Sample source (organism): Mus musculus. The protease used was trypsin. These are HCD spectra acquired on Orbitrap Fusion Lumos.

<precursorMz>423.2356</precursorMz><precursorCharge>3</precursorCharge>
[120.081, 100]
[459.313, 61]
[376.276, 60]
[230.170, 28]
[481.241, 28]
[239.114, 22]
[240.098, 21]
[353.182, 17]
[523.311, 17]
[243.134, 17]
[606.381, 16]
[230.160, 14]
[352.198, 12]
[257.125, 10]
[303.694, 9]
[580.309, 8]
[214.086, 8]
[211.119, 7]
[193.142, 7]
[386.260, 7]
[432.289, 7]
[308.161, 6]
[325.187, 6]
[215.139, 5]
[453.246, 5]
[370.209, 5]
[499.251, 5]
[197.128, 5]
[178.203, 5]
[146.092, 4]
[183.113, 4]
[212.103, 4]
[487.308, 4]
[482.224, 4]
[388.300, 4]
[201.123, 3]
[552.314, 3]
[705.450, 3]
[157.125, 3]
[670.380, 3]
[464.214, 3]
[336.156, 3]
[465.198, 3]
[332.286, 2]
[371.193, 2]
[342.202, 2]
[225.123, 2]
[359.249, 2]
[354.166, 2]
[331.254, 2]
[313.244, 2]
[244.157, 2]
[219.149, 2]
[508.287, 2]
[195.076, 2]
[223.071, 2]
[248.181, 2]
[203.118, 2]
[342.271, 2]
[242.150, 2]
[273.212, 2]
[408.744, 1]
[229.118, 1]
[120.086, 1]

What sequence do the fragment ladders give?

Precursor m/z = 423.2356, charge = 3+, neutral mass = 1266.685 Da.

y series, C-terminal end first, starting from the mass of water plus a proton (19.018):
y1 376.276: +357.258 = K(+229.16)
y2 523.311: +147.035 = M(+15.99)
y3 670.380: +147.069 = F
Mass difference, last y ion to MH+: 597.31 = an open gap

b ladder from the N-terminus, baseline proton = 1.007:
b2 257.125: +256.118 = possibly Q + Q
b3 370.209: +113.084 = L/I
b4 499.251: +129.042 = E

Between the cleavages of b 499.251 and y 670.380, by the precursor mass: 99.07 = V

Reading, N- to C-terminus: {256.118}LEVFM(+15.99)K(+229.16) (unresolved stretches are given as masses). I and L are not distinguished.

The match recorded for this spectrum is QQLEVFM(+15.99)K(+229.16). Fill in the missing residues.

The gap of 256.118 is QQ, calculated 256.117.
The peptide's calculated mass is 1266.684 Da.

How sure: 99%
Annotated peaks: y1 = 376.276 | y2 = 523.311 | y3 = 670.380 | b2 = 257.125 | b3 = 370.209 | b4 = 499.251 | y1-NH3 = 359.249 | y2-CH4SO = 459.313 | y3-CH4SO = 606.381 | y4-CH4SO = 705.450 | b2-H2O = 239.114 | b2-NH3 = 240.098 | b3-H2O = 352.198 | b3-NH3 = 353.182 | b4-H2O = 481.241 | b4-NH3 = 482.224 | b5-H2O = 580.309 | internal EV-CO = 201.123 | internal LE-CO = 215.139 | internal LE-H2O = 225.123 | internal EV = 229.118 | internal QL = 242.150 | internal LE = 243.134 | internal LEV = 342.202 | internal QLE = 371.193 | imm F = 120.081 | tag ion = 230.170